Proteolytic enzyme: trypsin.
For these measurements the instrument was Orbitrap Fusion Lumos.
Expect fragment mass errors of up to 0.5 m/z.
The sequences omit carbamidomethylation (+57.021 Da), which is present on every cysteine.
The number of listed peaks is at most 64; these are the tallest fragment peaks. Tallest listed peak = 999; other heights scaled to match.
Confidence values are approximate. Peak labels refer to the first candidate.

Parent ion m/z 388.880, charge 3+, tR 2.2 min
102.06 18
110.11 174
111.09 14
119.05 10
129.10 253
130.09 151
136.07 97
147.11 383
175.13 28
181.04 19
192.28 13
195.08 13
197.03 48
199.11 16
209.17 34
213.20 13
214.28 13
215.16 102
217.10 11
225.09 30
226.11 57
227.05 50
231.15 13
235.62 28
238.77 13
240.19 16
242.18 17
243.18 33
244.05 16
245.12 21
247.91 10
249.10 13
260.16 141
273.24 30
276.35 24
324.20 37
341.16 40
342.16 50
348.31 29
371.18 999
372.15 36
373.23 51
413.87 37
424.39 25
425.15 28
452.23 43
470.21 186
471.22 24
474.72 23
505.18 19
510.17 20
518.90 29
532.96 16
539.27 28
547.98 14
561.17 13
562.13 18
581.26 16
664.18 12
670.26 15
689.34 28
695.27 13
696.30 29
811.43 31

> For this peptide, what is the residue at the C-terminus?
Lysine, i.e. K.

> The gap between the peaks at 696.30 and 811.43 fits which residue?
Taking the difference yields 115.13, in agreement with aspartate (D), residue mass 115.03.

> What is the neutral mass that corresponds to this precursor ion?
The expression (m/z − 1.00728) × 3 evaluates to 1163.618 Da.

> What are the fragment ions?
y1 +K 147.11, y3 +PE 373.23, y4 +P 470.21, y6 +PE 696.30, y7 +D 811.43, y9++ +PK 518.90, b2 +KP 226.11, b6++ 348.31, y1-H2O 129.10, b2-NH3 209.17, y4 M+1 471.22

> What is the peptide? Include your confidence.
KPKDPEPPEK
Conf.: very strong